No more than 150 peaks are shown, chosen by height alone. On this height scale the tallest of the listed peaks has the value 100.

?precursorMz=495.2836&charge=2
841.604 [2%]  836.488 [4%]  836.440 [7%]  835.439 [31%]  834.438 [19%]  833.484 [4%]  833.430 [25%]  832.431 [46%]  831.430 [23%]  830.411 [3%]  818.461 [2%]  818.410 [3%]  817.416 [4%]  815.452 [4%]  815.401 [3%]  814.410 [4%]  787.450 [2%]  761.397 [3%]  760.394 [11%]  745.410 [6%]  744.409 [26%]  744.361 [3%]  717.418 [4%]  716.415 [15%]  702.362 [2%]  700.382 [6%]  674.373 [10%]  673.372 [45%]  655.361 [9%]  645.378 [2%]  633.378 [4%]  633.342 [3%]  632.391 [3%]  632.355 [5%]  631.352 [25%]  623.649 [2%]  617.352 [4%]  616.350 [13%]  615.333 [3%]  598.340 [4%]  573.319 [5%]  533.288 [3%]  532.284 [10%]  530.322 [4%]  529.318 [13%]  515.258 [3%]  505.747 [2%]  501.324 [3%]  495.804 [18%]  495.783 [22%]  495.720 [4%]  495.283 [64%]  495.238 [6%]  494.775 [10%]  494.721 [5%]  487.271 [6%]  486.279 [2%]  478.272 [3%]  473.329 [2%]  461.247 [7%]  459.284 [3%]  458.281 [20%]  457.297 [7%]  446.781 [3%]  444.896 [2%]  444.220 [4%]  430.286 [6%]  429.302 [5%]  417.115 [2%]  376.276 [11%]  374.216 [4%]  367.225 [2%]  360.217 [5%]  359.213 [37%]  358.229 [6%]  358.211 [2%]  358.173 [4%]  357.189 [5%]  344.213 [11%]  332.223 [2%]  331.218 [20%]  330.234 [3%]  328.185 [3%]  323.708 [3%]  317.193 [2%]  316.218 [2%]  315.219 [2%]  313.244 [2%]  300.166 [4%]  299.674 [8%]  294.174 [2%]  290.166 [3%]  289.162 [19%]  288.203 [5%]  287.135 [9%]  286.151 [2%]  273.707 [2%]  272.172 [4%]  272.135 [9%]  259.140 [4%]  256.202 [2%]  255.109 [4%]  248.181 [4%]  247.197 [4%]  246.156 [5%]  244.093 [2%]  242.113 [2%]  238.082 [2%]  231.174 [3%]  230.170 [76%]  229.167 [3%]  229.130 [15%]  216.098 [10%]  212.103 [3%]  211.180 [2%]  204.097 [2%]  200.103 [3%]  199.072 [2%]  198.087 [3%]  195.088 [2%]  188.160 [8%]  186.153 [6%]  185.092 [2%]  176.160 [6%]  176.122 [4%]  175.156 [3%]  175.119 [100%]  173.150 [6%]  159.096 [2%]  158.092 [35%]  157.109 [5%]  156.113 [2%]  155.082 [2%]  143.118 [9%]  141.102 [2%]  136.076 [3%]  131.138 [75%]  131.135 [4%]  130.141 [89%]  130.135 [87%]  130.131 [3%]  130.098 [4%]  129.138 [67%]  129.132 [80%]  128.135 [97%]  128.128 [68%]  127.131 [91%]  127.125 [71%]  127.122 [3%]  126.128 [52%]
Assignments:
175.119: y1 +R
246.156: y2 +A
317.193: y3 +A
374.216: y4 +G
461.247: y5 +S
532.284: y6 +A
631.352: y7 +V
359.213: b1 +[TMT6plex]-E
458.281: b2 +V
529.318: b3 +A
616.350: b4 +S
673.372: b5 +G
744.409: b6 +A
815.452: b7 +A
157.109: y1-H2O
158.092: y1-NH3
229.130: y2-NH3
300.166: y3-NH3
357.189: y4-NH3
444.220: y5-NH3
515.258: y6-NH3
598.340: b4-H2O
655.361: b5-H2O
331.218: a1
430.286: a2
501.324: a3
645.378: a5
716.415: a6
787.450: a7
486.279: precursor-H2O++
495.283: precursor++
198.087: int ASG-H2O
200.103: int GAA
216.098: int ASG
287.135: int ASGA
230.170: whole tag
126.128: reporter ion
127.122: reporter ion
127.125: reporter ion
127.131: reporter ion
128.128: reporter ion
128.135: reporter ion
129.132: reporter ion
129.138: reporter ion
130.131: reporter ion
130.135: reporter ion
130.141: reporter ion
131.135: reporter ion
131.138: reporter ion
159.096: y1-NH3 M+1
176.122: y1 M+1
231.174: whole tag M+1
332.223: a1 M+1
360.217: b1 M+1
459.284: b2 M+1
495.783: precursor++ M+1
530.322: b3 M+1
533.288: y6 M+1
617.352: b4 M+1
632.355: y7 M+1
674.373: b5 M+1
717.418: a6 M+1
745.410: b6 M+1
Sequence: [TMT6plex]-EVASGAAR
Probability correct: 99%
Mass error: +2.2 ppm
Bond coverage: 7 of 7

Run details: Sample: Mus musculus. Triton X-100 insoluble spinal cord fraction, EasyPep trypsin/Lys-C digestion, TMT labelling, pooled, high-pH reversed-phase fractionation into 8 fractions, 135 min nanoLC gradient, Orbitrap Fusion Lumos, MS2 at 50k resolution. Experimental condition: material: spinal cord, Triton X-100 insoluble fraction; extract: 0.5% Triton X-100 insoluble fraction. Digestion protease: trypsin. The experiment used Orbitrap Fusion Lumos as its mass spectrometer.